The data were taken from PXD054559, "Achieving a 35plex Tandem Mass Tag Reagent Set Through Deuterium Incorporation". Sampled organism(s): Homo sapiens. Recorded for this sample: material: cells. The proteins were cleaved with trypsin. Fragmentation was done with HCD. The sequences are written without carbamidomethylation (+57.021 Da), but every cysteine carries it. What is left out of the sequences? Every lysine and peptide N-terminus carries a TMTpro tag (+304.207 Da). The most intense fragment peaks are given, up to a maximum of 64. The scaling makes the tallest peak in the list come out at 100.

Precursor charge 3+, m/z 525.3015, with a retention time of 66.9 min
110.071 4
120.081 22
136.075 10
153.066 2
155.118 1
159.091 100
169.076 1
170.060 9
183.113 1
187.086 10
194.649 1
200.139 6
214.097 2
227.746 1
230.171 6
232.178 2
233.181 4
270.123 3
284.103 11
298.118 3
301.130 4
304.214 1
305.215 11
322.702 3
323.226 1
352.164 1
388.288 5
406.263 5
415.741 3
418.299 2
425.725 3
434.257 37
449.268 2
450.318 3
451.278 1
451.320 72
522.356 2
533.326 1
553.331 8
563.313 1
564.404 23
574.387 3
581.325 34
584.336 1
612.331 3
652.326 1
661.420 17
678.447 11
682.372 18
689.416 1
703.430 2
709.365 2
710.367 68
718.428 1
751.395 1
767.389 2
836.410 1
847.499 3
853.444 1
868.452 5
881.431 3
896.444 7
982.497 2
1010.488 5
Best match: EFEWNLK - high
Formula: C62[13C]14H114N12[15N]4O19
Precursor error: +1.9 ppm
Bond coverage: 6 of 6
Organism: Homo sapiens
Observed mass: 1572.883 Da
Order not shown by the fragments: none
Interpreted peaks: 159.091 is Imm-W, 451.320 is y1, 710.367 is b3, 434.257 is b1, 581.325 is b2, 564.404 is y2, 120.081 is Imm-F, 682.372 is a3, 661.420 is y3-NH3, 305.215 is tag ion, 678.447 is y3, 553.331 is a2, 896.444 is b4, 868.452 is a4, 1010.488 is b5, 406.263 is a1, 301.130 is int(WN), 847.499 is y4-NH3, 982.497 is a5, 563.313 is b2-H2O